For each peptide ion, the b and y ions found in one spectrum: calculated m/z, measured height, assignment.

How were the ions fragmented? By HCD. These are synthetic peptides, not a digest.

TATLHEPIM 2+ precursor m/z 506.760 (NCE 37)
peak 150.058 100 [y1]
peak 173.092 56 [b2]
peak 262.645 2 [b5++]
peak 263.142 12 [y2]
peak 274.140 11 [b3]
peak 327.166 9 [b6++]
peak 360.195 12 [y3]
peak 375.693 2 [b7++]
peak 387.224 3 [b4]
peak 489.238 3 [y4]
peak 524.283 36 [b5]
peak 626.297 7 [y5]
peak 653.325 68 [b6]
peak 750.378 46 [b7]
peak 840.428 3 [y7]
peak 863.462 7 [b8]
peak 911.466 1 [y8]

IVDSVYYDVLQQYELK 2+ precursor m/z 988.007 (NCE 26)
peak 213.160 20 [b2]
peak 260.197 12 [y2]
peak 328.187 11 [b3]
peak 389.239 13 [y3]
peak 415.219 39 [b4]
peak 514.287 18 [b5]
peak 552.303 14 [y4]
peak 680.361 15 [y5]
peak 808.420 48 [y6]
peak 921.504 40 [y7]
peak 1020.572 17 [y8]
peak 1135.599 21 [y9]
peak 1298.663 68 [y10]
peak 1461.726 100 [y11]

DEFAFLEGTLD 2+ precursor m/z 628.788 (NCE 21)
peak 134.045 34 [y1]
peak 245.077 48 [b2]
peak 247.129 65 [y2]
peak 348.177 5 [y3]
peak 392.145 52 [b3]
peak 405.198 36 [y4]
peak 463.182 70 [b4]
peak 534.241 74 [y5]
peak 610.251 54 [b5]
peak 647.325 100 [y6]
peak 723.335 50 [b6]
peak 794.393 33 [y7]
peak 852.377 30 [b7]
peak 865.430 6 [y8]
peak 909.399 9 [b8]
peak 1010.447 43 [b9]
peak 1012.499 6 [y9]
peak 1123.531 5 [b10]

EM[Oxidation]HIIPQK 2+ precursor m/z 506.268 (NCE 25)
peak 147.113 18 [y1]
peak 275.171 4 [y2]
peak 277.085 12 [b2]
peak 320.660 1 [b5++]
peak 368.229 37 [y6++]
peak 369.186 1 [b6++]
peak 372.224 100 [y3]
peak 414.144 9 [b3]
peak 433.215 1 [b7++]
peak 441.747 13 [y7++]
peak 485.308 32 [y4]
peak 527.228 19 [b4]
peak 598.392 13 [y5]
peak 640.312 38 [b5]
peak 735.451 29 [y6]
peak 737.365 2 [b6]
peak 865.424 8 [b7]

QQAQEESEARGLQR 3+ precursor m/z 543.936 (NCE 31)
peak 175.119 6 [y1]
peak 257.124 6 [b2]
peak 303.178 1 [y2]
peak 315.196 1 [y5++]
peak 328.162 7 [b3]
peak 350.714 20 [y6++]
peak 415.236 4 [y7++]
peak 458.752 26 [y8++]
peak 473.283 3 [y4]
peak 523.273 44 [y9++]
peak 587.794 74 [y10++]
peak 651.823 38 [y11++]
peak 664.315 1 [b12++]
peak 687.342 100 [y12++]
peak 700.421 1 [y6]
peak 728.345 1 [b13++]
peak 751.371 8 [y13++]

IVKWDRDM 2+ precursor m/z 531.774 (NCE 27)
peak 150.058 6 [y1]
peak 213.160 18 [b2]
peak 265.085 1 [y2]
peak 341.255 2 [b3]
peak 399.735 1 [b6++]
peak 425.697 100 [y6++]
peak 457.248 4 [b7++]
peak 475.232 28 [y7++]
peak 527.334 3 [b4]
peak 536.213 13 [y4]
peak 642.361 1 [b5]
peak 722.293 72 [y5]
peak 850.388 74 [y6]
peak 913.489 1 [b7]
peak 949.456 10 [y7]

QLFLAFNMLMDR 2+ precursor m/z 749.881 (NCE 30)
peak 175.119 21 [y1]
peak 242.150 39 [b2]
peak 290.146 4 [y2]
peak 389.218 36 [b3]
peak 421.186 10 [y3]
peak 502.302 3 [b4]
peak 534.270 11 [y4]
peak 665.311 15 [y5]
peak 779.354 32 [y6]
peak 926.422 74 [y7]
peak 997.459 100 [y8]
peak 1110.543 59 [y9]
peak 1257.612 74 [y10]

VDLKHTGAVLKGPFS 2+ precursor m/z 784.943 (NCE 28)
peak 215.103 8 [b2]
peak 253.118 8 [y2]
peak 328.187 12 [b3]
peak 350.171 37 [y3]
peak 407.193 55 [y4]
peak 456.282 12 [b4]
peak 517.803 4 [b10++]
peak 535.287 50 [y5]
peak 557.306 45 [y11++]
peak 581.851 6 [b11++]
peak 593.341 11 [b5]
peak 610.362 9 [b12++]
peak 621.354 28 [y12++]
peak 648.372 29 [y6]
peak 658.888 6 [b13++]
peak 677.896 100 [y13++]
peak 694.388 25 [b6]
peak 732.422 53 [b14++]
peak 735.409 10 [y14++]
peak 747.440 10 [y7]
peak 751.410 5 [b7]
peak 818.477 4 [y8]
peak 822.447 14 [b8]
peak 875.499 35 [y9]
peak 921.515 35 [b9]
peak 976.546 45 [y10]
peak 1034.599 39 [b10]
peak 1113.605 71 [y11]
peak 1162.694 36 [b11]
peak 1219.716 15 [b12]
peak 1241.700 5 [y12]

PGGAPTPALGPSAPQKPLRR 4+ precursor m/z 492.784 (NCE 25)
peak 155.081 2 [b2]
peak 175.119 2 [y1]
peak 212.103 1 [b3]
peak 283.140 11 [b4]
peak 351.549 1 [y9+++]
peak 380.193 2 [b5]
peak 383.900 23 [y10+++]
peak 402.907 15 [y11+++]
peak 440.602 7 [y12+++]
peak 447.785 5 [y7++]
peak 481.241 23 [b6]
peak 496.632 35 [y14+++]
peak 526.820 6 [y9++]
peak 575.346 82 [y10++]
peak 603.857 100 [y11++]
peak 649.330 33 [b8]
peak 660.399 36 [y12++]
peak 695.917 12 [y13++]
peak 744.444 8 [y14++]
peak 762.414 3 [b9]
peak 819.436 2 [b10]

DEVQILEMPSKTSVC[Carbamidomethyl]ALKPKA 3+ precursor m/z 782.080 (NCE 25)
peak 245.077 49 [b2]
peak 315.203 19 [y3]
peak 344.145 26 [b3]
peak 394.228 5 [y7++]
peak 443.298 5 [y4]
peak 472.204 28 [b4]
peak 487.279 2 [y9++]
peak 556.382 2 [y5]
peak 585.288 25 [b5]
peak 627.419 3 [y6]
peak 686.345 3 [b12++]
peak 693.892 42 [y13++]
peak 698.372 10 [b6]
peak 759.413 39 [y14++]
peak 787.449 12 [y7]
peak 823.934 47 [y15++]
peak 827.415 9 [b7]
peak 880.476 100 [y16++]
peak 937.018 64 [y17++]
peak 958.455 3 [b8]
peak 1001.047 43 [y18++]
peak 1050.581 15 [y19++]

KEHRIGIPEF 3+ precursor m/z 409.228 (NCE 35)
peak 166.086 100 [y1]
peak 258.145 3 [b2]
peak 276.156 1 [b4++]
peak 295.129 1 [y2]
peak 332.698 2 [b5++]
peak 361.209 21 [b6++]
peak 392.182 2 [y3]
peak 417.751 87 [b7++]
peak 466.277 16 [b8++]
peak 530.799 9 [b9++]
peak 551.305 2 [b4]
peak 664.389 1 [b5]
peak 721.410 7 [b6]
peak 834.494 12 [b7]

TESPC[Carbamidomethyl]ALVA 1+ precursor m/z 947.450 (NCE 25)
peak 630.328 61 [y6]
peak 646.250 29 [b6]
peak 717.360 20 [y7]
peak 759.334 92 [b7]
peak 858.403 100 [b8]